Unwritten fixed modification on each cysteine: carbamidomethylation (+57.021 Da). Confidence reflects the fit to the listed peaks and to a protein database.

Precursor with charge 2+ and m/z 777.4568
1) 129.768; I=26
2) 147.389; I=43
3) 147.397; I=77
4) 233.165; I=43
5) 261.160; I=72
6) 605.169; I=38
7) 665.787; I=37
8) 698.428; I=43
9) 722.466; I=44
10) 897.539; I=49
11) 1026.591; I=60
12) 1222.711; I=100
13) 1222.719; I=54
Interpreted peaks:
698.428 → y6
897.539 → y8 +AK
1026.591 → y9 +E
1222.719 → y11 +PV
261.160 → b2 +FL
233.165 → a2
Candidates, best first:
1. FLAPVEAKPQPTKK | 0.90
Mods: none; Elemental formula: C73H120N18O19; Precursor mass error: +0.9 ppm; Cleavages seen: 5 of 13; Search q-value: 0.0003; Source protein: Probable RNA-binding protein CG14230 (LOC113495090, A0A7E5VMD2); Position in protein: 372-385; Measured neutral mass: 1552.899 Da

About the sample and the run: Species listed for the study: Spodoptera frugiperda and Trichoplusia ni. The sample: strain: High Five; material: cells; extract: tryptic peptides, high pH reversed-phase prefractionated; method: MaxQuant Andromeda peak list, HCD FTMS. The digestion used trypsin. Where isotope peaks gave a fragment's charge, it was converted to its singly charged m/z.